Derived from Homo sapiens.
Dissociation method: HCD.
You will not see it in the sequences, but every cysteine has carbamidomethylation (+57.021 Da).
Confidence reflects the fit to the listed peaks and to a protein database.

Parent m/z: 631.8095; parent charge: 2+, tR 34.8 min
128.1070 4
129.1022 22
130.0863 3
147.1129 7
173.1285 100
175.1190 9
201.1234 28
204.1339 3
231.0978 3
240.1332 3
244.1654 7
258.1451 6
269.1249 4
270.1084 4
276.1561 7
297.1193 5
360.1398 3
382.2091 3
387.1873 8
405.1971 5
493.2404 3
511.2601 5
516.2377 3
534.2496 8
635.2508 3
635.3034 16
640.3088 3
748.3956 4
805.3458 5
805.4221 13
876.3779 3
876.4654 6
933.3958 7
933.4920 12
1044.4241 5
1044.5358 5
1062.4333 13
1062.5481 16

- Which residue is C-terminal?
  Lysine, symbol K.

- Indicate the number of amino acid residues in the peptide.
  Residues: 12.

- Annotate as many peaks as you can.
  129.1022	y1-H2O
130.0863	y1-NH3
147.1129	y1
173.1285	a2
201.1234	b2
231.0978	TE internal
258.1451	y2-H2O
276.1561	y2
360.1398	TEE internal
387.1873	b4
405.1971	y3

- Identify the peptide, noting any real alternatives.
  TVEGAGLTEEQ[+0.9840]K, probability 99%

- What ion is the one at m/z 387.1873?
  What appears at m/z 387.1873 is b4, namely the first 4 residues (TVEG), charge 1+.

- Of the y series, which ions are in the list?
  y1, y2 and y3.